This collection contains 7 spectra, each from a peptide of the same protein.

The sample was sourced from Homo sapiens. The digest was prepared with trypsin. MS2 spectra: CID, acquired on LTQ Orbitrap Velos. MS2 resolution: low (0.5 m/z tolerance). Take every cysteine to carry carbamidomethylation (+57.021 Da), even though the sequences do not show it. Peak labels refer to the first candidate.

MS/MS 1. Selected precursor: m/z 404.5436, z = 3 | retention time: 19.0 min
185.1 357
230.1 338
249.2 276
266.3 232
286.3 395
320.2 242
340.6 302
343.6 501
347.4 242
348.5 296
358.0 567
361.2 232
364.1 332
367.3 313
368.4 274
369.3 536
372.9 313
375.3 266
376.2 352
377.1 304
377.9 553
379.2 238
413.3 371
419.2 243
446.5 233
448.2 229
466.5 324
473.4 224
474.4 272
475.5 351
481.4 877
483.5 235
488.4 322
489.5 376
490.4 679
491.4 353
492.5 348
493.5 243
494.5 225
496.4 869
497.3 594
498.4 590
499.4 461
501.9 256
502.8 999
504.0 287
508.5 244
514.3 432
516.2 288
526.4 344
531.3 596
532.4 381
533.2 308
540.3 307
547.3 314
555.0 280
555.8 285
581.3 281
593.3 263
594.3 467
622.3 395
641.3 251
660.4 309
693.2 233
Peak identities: 266.3 y2 +DK[Label:2H(4)]; 413.3 y3 +F; 526.4 y4 +I; 641.3 y5 +D; 286.3 b5++; 343.6 b6++ +D; 531.3 b9++ +IFD; 249.2 y2-NH3
Match: GK[Label:2H(4)]EHDDIFDK[Label:2H(4)] (98%)

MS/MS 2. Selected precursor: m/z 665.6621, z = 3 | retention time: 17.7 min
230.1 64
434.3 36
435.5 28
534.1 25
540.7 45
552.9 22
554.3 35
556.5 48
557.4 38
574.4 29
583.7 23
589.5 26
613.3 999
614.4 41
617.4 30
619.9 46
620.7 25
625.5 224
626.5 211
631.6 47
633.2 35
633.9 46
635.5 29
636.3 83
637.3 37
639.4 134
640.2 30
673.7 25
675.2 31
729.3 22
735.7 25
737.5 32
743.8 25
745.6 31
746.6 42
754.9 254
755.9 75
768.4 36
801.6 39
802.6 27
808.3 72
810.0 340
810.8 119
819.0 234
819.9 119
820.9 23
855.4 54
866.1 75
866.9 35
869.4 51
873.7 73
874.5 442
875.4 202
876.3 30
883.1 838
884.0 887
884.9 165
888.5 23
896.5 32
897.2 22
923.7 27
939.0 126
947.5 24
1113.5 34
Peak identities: 636.3 y5; 768.4 y6 +K[Label:2H(4)]; 869.4 y7 +T; 625.5 y10++ +HNE; 754.9 y12++ +CV; 819.0 y13++ +Q; 947.5 y15++ +QE; 230.1 b2 +TQ; 737.5 b12++; 810.0 y13-H2O++; 874.5 y14-H2O++; 883.1 b7 or y14++; 939.0 y15-NH3++ or y15-H2O++; 637.3 y5 isotope
Match: TQEQCVHNETK[Label:2H(4)]NELEK[Label:2H(4)] (99%)

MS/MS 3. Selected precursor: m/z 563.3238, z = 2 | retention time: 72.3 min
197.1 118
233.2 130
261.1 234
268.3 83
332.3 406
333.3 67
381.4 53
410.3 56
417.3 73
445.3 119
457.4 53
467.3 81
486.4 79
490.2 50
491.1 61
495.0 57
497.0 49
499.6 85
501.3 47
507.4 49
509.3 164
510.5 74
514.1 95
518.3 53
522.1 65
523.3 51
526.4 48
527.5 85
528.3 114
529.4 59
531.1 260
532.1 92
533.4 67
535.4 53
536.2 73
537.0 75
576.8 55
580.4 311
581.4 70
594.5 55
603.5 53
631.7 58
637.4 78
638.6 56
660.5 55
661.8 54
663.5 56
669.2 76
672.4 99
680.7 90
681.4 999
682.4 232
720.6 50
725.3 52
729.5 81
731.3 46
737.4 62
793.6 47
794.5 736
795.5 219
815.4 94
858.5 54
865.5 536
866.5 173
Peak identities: 509.3 y4; 580.4 y5 +A; 681.4 y6 +T; 794.5 y7 +I; 865.5 y8 +A; 261.1 b2 +M[Oxidation]L; 332.3 b3 +A; 445.3 b4 +I; 731.3 b7 +TAN; 663.5 y6-H2O; 528.3 b5-H2O; 815.4 b8-NH3; 233.2 a2; 417.3 a4; 518.3 a5; 581.4 y5 isotope; 682.4 y6 isotope; 795.5 y7 isotope; 866.5 y8 isotope
Match: M[Oxidation]LAITANTLR[Label:13C(6)] (99%)

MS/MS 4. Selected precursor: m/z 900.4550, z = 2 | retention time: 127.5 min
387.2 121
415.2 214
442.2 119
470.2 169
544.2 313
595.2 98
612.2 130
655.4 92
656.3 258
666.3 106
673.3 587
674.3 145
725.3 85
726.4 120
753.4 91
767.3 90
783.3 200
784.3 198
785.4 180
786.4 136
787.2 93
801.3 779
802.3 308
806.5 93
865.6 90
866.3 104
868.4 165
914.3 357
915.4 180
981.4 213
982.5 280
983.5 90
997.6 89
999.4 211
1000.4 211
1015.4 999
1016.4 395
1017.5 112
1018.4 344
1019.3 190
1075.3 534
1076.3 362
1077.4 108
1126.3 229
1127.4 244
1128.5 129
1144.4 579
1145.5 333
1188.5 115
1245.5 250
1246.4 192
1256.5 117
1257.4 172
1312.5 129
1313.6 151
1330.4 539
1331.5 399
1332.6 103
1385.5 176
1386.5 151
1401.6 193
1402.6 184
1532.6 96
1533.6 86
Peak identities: 415.2 y3 +FSR[Label:13C(6)]; 544.2 y4 +E; 673.3 y5 +E; 801.3 y6 +Q; 914.3 y7 +L; 1015.4 y8 +T; 1144.4 y9 +E; 1330.4 y10 +W; 1401.6 y11 +A; 470.2 b5; 656.3 b6 +W; 999.4 b9 +ETL; 1256.5 b11 +QE; 1385.5 b12 +E; 1532.6 b13 +F; 783.3 y6-H2O; 767.3 b7-H2O; 868.4 b8-H2O; 981.4 b9-H2O; 442.2 a5; 1127.4 b10 or y9-NH3; 674.3 y5 isotope; 802.3 y6 isotope; 915.4 y7 isotope; 1016.4 y8 isotope; 1145.5 y9 isotope; 1331.5 y10 isotope; 1386.5 b12 isotope; 1402.6 y11 isotope; 1533.6 b13 isotope
Match: AVEVAWETLQEEFSR[Label:13C(6)] (99%)

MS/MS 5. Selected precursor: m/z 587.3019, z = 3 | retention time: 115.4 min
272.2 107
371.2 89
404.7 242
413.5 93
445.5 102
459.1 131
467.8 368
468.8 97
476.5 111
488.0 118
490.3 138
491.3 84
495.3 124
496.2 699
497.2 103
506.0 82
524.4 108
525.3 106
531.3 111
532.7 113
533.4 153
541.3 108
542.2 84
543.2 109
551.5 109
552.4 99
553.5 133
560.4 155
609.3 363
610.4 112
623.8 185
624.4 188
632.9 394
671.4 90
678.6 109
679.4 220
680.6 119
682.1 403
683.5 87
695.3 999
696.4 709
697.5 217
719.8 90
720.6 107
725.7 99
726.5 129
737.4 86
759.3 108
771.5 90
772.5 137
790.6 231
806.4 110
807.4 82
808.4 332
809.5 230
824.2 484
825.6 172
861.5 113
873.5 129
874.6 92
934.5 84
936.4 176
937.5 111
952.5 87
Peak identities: 496.2 y3 +WER[Label:13C(6)]; 609.3 y4 +L; 696.4 y5 +S; 952.5 y7 +QQ; 533.4 y8++ +L; 695.3 b5; 808.4 b6 +L; 404.7 b6++; 936.4 b7 +Q; 632.9 b10++ +QSL; 790.6 b12++ +WE; 679.4 y5-NH3; 467.8 y7-H2O++; 497.2 y3 isotope; 610.4 y4 isotope; 680.6 y5-NH3 isotope; 697.5 y5 isotope; 937.5 b7 isotope
Match: HWEEILQQSLWER[Label:13C(6)] (99%)

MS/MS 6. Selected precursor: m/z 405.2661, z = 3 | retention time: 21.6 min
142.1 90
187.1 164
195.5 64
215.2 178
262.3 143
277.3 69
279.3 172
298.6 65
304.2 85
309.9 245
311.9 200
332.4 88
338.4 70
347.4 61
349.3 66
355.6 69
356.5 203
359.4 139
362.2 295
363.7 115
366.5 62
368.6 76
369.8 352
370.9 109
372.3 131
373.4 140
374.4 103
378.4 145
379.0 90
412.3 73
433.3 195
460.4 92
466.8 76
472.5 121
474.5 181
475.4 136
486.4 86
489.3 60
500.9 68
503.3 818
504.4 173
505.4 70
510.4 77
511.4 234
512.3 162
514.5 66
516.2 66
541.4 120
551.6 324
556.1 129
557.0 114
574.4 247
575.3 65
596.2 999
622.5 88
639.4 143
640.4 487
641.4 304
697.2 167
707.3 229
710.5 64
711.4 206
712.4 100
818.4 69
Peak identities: 142.1 y2++ +K[Label:2H(4)]K[Label:2H(4)]; 511.4 y4 +DL; 640.4 y5 +E; 711.4 y6 +A; 356.5 y6++; 262.3 b2 +R[Label:13C(6)]V; 503.3 b4 +QL; 574.4 b5 +A; 818.4 b7 +ED; 378.4 y3-H2O; 362.2 a3; 504.4 b4 isotope; 575.3 b5 isotope; 712.4 y6 isotope
Match: R[Label:13C(6)]VQLAEDLK[Label:2H(4)]K[Label:2H(4)] (99%)

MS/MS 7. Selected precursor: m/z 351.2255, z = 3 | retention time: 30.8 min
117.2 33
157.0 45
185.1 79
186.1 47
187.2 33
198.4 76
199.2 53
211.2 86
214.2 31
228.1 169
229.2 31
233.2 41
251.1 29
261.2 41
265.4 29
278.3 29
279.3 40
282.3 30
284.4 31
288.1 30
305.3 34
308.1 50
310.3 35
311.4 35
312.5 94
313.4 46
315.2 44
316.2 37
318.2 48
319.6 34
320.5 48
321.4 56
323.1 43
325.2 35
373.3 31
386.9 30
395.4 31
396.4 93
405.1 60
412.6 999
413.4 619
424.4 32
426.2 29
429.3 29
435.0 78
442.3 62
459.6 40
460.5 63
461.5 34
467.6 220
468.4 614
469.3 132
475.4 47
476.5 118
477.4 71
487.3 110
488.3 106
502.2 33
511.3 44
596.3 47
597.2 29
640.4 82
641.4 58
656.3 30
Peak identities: 396.4 y3 +LK[Label:2H(4)]K[Label:2H(4)]; 511.3 y4 +D; 640.4 y5 +E; 412.6 y7++ +LA; 228.1 b2 +VQ; 656.3 b6; 211.2 b2-NH3
Match: VQLAEDLK[Label:2H(4)]K[Label:2H(4)] (90%)

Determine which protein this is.
Dynamin-like GTPase OPA1, mitochondrial (OPA1, O60313).

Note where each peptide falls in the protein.
HWEEILQQSLWER (615-627), AVEVAWETLQEEFSR (669-683), GKEHDDIFDK (690-699), TQEQCVHNETKNELEK (782-797), MLAITANTLR (886-895), RVQLAEDLKK (932-941), VQLAEDLKK (933-941).

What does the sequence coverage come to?
74 of 960 residues, which is 8%.